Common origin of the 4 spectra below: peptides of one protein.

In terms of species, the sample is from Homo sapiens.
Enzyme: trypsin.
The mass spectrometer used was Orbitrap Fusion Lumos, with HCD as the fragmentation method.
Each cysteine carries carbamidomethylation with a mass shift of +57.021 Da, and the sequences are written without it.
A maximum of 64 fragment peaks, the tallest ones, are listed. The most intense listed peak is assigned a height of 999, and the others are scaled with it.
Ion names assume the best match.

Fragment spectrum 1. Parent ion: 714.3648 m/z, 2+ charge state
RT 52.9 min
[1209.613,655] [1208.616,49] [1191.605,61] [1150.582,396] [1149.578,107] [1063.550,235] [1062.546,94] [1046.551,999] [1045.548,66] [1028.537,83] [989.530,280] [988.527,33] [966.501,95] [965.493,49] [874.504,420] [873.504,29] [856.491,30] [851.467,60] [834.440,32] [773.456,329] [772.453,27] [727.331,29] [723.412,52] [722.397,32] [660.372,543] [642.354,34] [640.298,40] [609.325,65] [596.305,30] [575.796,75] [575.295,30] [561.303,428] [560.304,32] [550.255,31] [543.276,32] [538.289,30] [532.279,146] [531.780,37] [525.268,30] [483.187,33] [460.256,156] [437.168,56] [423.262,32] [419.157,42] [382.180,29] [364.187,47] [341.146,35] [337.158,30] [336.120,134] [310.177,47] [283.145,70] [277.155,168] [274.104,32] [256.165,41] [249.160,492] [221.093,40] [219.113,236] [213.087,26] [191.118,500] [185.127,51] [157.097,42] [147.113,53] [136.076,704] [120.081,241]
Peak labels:
y1 +R[+10.0083]	185.13
y2 +A	256.17
y4 +GF	460.26
y5 +T	561.30
y6 +V	660.37
y7 +L	773.46
y8 +T	874.50
y9 +D	989.53
y10 +G	1046.55
y11 +Y	1209.61
b2 +AF	219.11
b3 +Y	382.18
y8-H2O	856.49
y10-H2O	1028.54
y11-H2O	1191.61
y11-H2O++	596.31
a2	191.12
int. YG	221.09
int. GDT	274.10
int. YGD	336.12
int. YGDT	437.17
int. FYGD	483.19
imm. F	120.08
imm. Y	136.08
Top hit: AFYGDTLVTGFAR[+10.0083]
Est. probability: 0.99

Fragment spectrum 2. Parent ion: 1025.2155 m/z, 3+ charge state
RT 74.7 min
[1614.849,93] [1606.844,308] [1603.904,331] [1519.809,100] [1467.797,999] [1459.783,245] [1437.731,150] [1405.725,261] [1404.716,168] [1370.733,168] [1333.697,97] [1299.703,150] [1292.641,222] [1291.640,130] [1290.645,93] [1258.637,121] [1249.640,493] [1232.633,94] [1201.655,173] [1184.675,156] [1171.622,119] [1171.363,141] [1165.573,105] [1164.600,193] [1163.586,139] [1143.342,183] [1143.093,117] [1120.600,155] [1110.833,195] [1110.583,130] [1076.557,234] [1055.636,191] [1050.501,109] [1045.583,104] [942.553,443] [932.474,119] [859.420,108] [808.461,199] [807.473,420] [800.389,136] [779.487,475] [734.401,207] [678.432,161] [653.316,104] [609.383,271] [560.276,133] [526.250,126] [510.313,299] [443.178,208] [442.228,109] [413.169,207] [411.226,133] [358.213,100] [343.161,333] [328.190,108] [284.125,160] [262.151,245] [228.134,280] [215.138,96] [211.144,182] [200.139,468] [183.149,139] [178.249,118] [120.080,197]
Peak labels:
y5	510.31
y6 +V	609.38
y8 +GI	779.49
y9 +Y	942.55
y10 +L	1055.64
y11 +E	1184.68
y12 +D	1299.70
y13 +A	1370.73
y14 +P	1467.80
y14++	734.40
y15 +F	1614.85
b6	678.43
b7 +E	807.47
b10 +PSE	1120.60
b11 +E	1249.64
b13 +PL	1459.78
b14 +F	1606.84
y20-H2O++	1076.56
int. PL-CO	183.15
int. NL-CO	200.14
int. PL	211.14
int. TI	215.14
int. NL	228.13
int. PAD	284.13
int. PLF	358.21
int. PADE	413.17
int. EPSE	443.18
int. PADEL	526.25
int. PSEEPL	653.32
imm. F	120.08
Top hit: K[+8.0142]LDVTIEPSEEPLFPADELYGIVGANLK[+8.0142]
Est. probability: 0.99

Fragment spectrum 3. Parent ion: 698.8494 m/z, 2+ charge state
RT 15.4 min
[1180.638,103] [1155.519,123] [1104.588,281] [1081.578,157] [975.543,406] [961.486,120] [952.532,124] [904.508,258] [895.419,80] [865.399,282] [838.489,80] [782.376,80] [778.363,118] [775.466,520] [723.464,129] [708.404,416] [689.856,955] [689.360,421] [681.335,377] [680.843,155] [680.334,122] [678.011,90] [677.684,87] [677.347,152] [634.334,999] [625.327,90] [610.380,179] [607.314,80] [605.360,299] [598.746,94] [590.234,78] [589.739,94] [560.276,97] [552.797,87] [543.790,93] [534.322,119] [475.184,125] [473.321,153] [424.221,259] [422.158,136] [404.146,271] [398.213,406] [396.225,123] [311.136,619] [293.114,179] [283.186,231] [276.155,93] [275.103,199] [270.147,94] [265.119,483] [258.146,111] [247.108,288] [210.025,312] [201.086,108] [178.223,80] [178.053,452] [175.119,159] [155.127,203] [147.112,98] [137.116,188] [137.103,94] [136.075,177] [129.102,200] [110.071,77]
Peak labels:
y1 +K[+8.0142]	155.13
y3 +GA	283.19
y4 +D	398.21
y5 +K[+8.0142]	534.32
y6 +A	605.36
y8 +GI	775.47
y9 +E	904.51
y10 +A	975.54
y11 +E	1104.59
y11++	552.80
y12++ +Y	634.33
b2 +EY	293.11
b3 +E	422.16
y1-H2O	137.12
y11-H2O++	543.79
y12-H2O++	625.33
b2-H2O	275.10
b3-H2O	404.15
b4-H2O	475.18
a2	265.12
int. EA	201.09
imm. Y	136.08
Top hit: EYEAEGIAK[+8.0142]DGAK[+8.0142]
Est. probability: 0.99

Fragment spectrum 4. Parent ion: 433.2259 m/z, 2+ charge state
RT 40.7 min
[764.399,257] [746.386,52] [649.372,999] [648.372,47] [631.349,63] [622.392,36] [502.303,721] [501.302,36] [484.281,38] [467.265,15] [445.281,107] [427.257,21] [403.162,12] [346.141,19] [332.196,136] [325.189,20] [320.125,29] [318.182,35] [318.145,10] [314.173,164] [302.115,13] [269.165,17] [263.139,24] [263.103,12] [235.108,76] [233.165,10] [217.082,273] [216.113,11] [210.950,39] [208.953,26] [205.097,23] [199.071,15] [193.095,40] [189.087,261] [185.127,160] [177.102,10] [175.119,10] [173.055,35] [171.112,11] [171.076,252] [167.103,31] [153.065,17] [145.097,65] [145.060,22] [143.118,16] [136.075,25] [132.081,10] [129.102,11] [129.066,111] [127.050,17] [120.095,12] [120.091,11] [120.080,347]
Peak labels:
y1 +R[+10.0083]	185.13
y2 +F	332.20
y3 +I	445.28
y4 +G	502.30
y5 +F	649.37
y5++	325.19
y6 +D	764.40
b2 +TD	217.08
y6-H2O	746.39
b2-H2O	199.07
b3-H2O	346.14
b4-H2O	403.16
a2	189.09
int. GI-CO	143.12
int. GI	171.11
int. FG-CO	177.10
int. FG	205.10
int. DF-CO	235.11
int. DF	263.10
int. FGI	318.18
int. DFG	320.13
imm. F	120.08
Top hit: TDFGIFR[+10.0083]
Est. probability: 0.99

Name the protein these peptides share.
Methylcrotonoyl-CoA carboxylase beta chain, mitochondrial (MCCC2, Q9HCC0).

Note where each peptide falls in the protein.
KLDVTIEPSEEPLFPADELYGIVGANLK (299-326), AFYGDTLVTGFAR (349-361), EYEAEGIAKDGAK (412-424), TDFGIFR (556-562).

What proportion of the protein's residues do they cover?
61/563 residues (11%).